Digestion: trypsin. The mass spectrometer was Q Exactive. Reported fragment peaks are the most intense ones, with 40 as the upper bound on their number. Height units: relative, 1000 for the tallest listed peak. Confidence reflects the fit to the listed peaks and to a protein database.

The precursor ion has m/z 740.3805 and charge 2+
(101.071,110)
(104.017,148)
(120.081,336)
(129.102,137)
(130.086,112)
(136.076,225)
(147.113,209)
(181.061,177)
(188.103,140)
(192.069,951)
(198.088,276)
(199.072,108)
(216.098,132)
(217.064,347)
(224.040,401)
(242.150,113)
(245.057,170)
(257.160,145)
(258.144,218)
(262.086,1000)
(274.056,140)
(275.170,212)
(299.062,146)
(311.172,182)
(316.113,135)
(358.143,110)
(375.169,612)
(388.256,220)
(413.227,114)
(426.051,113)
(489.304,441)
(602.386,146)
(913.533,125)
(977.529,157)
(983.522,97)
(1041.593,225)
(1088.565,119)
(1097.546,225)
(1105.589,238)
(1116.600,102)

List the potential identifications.
1. M(ox)NIQDM(ox)ILTLQK (0.99)

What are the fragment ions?
- y1, 147.11
- y2, 275.17
- y3, 388.26
- y4, 489.30
- y5, 602.39
- y8, 977.53
- y9, 1105.59
- b2, 262.09
- b3, 375.17
- y1-H2O, 129.10
- y1-NH3, 130.09
- y2-H2O, 257.16
- y2-NH3, 258.14
- y8-CH4SO, 913.53
- y9-CH4SO, 1041.59
- y9-NH3, 1088.57
- b2-CH4SO, 198.09
- b2-NH3, 245.06
- b3-CH4SO, 311.17
- b3-NH3, 358.14
- internal IQ, 242.15
- Q immonium, 101.07

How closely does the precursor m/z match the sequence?
The calculated m/z comes out at 740.3809, for an error of -0.6 ppm.

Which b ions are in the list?
b2 and b3.

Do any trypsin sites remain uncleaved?
Count: 0.